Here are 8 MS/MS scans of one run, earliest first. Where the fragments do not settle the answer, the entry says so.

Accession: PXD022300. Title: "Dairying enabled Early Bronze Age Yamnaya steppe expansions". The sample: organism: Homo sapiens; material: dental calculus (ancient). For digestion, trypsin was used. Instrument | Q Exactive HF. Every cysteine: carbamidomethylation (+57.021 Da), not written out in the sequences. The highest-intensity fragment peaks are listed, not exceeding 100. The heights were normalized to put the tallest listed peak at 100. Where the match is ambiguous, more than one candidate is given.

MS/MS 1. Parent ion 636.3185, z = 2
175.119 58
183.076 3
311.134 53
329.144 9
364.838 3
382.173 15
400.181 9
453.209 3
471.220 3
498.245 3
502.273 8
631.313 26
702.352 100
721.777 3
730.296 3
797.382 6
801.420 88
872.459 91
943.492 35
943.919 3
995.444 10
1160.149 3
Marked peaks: 175.12 y1 | 502.27 y4 | 631.31 y5 | 702.35 y6 | 801.42 y7 | 872.46 y8 | 943.49 y9 | 329.14 b3 | 400.18 b4 | 471.22 b5 | 183.08 b2-H2O | 311.13 b3-H2O | 382.17 b4-H2O | 453.21 b5-H2O
Sequence: Q(+0.98)AQAAVAEQAQR
Est. probability: 95%

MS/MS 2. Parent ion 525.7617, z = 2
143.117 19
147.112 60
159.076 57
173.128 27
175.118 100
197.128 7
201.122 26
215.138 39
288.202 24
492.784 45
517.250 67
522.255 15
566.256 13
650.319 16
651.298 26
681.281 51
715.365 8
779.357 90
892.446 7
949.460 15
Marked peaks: 147.11 y1 | 522.26 y4 | 650.32 y5 | 779.36 y6 | 892.45 y7 | 949.46 y8 | 159.08 b2 | 517.25 prec-NH3^2+
Sequence: TGLQ(+0.98)QM(+15.99)EVK
Est. probability: 60%
Other contenders: TGLQQ(+0.98)M(+15.99)EVK 40%
Positional isomers that this scan does not fully resolve.

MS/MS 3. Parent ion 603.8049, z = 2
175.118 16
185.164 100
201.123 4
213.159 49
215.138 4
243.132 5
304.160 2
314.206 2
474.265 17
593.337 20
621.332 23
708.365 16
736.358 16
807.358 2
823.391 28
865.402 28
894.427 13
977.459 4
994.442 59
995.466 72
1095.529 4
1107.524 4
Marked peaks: 175.12 y1 | 304.16 y2 | 474.27 y4 | 621.33 y5 | 736.36 y6 | 865.40 y7 | 994.44 y8 | 1107.52 y9 | 213.16 b2 | 185.16 a2 | 314.21 a3 | 215.14 internal-LE-CO | 243.13 internal-LE
Sequence: VLEEN(+0.98)FGIER
Est. probability: 99%

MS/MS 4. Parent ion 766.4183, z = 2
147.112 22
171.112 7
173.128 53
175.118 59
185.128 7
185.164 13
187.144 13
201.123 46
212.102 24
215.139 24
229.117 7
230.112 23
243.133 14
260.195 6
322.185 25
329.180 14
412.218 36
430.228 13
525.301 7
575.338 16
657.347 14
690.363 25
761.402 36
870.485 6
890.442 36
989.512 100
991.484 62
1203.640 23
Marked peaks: 147.11 y1 | 260.20 y2 | 575.34 y5 | 690.36 y6 | 761.40 y7 | 890.44 y8 | 989.51 y9 | 1203.64 y11 | 201.12 b2 | 329.18 b3 | 430.23 b4 | 657.35 y12-H2O^2+ | 412.22 b4-H2O | 525.30 b5-H2O | 173.13 a2 | 187.14 internal-TI-CO | 212.10 internal-QT-H2O | 215.14 internal-TI | 229.12 internal-VE | 230.11 internal-QT
Sequence: TVQTIVEADSLN(+0.98)IK
Est. probability: 95%

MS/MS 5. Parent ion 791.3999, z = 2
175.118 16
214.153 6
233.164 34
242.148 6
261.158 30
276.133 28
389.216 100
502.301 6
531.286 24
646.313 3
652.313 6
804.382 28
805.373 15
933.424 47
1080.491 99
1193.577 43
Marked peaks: 175.12 y1 | 804.38 y7 | 933.42 y8 | 1080.49 y9 | 1193.58 y10 | 261.16 b2 | 389.22 b3 | 502.30 b4 | 652.31 y11-H2O^2+ | 233.16 a2 | 214.15 internal-QI-CO | 242.15 internal-QI | 276.13 internal-FQ
Sequence: IFQIFEGSN(+0.98)EIQR
Est. probability: 50%
Other contenders: IFQIFEGSNEIQ(+0.98)R 45%
Positional isomers that this scan does not fully resolve.

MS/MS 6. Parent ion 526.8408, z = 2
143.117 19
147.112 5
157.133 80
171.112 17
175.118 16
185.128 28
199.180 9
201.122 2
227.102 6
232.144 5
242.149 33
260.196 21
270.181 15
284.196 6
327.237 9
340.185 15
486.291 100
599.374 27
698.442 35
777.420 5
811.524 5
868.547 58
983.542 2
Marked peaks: 147.11 y1 | 260.20 y2 | 486.29 y4 | 599.37 y5 | 698.44 y6 | 811.52 y7 | 868.55 y8 | 185.13 b2 | 242.15 b3 | 157.13 a2 | 143.12 internal-IG-CO | 171.11 internal-IG | 227.10 internal-PE | 270.18 internal-GLV | 284.20 internal-IGL | 340.19 internal-IPE
Sequence: AIGLVIPELK
Est. probability: 45%
Other contenders: AVALVIPELK 35%; AVALVLPELK 5%

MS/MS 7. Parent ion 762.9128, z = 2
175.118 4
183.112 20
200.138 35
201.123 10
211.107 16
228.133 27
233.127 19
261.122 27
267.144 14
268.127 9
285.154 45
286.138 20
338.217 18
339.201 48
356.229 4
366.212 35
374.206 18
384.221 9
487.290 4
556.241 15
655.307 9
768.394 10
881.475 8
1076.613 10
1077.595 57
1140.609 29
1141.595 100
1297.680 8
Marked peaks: 556.24 y4 | 655.31 y5 | 768.39 y6 | 881.48 y7 | 1141.60 y9 | 1297.68 y11 | 228.13 b2 | 285.15 b3 | 384.22 b4 | 1077.60 y9-CH4SO | 211.11 b2-NH3 | 267.14 b3-H2O | 268.13 b3-NH3 | 366.21 b4-H2O | 200.14 a2 | 356.23 a4 | 233.13 internal-PY-CO | 261.12 internal-PY | 374.21 internal-PYI | 487.29 internal-PYII
Sequence: QVGVPYIIVFM(+15.99)N(+0.98)K
Est. probability: 95%

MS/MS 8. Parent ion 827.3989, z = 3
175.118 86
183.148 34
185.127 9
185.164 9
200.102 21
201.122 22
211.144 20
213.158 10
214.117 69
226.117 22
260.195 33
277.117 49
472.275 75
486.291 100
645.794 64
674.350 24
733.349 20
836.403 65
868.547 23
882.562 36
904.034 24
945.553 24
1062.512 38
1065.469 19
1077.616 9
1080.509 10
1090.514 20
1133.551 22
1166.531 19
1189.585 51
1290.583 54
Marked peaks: 175.12 y1 | 836.40 y7 | 1065.47 y9 | 1290.58 y11 | 645.79 y11^2+ | 733.35 b6 | 1090.51 b9 | 1189.59 b10
Sequence: YPIPFDPPYVPQDNPCGAYIR with an M+1 precursor
Est. probability: 90%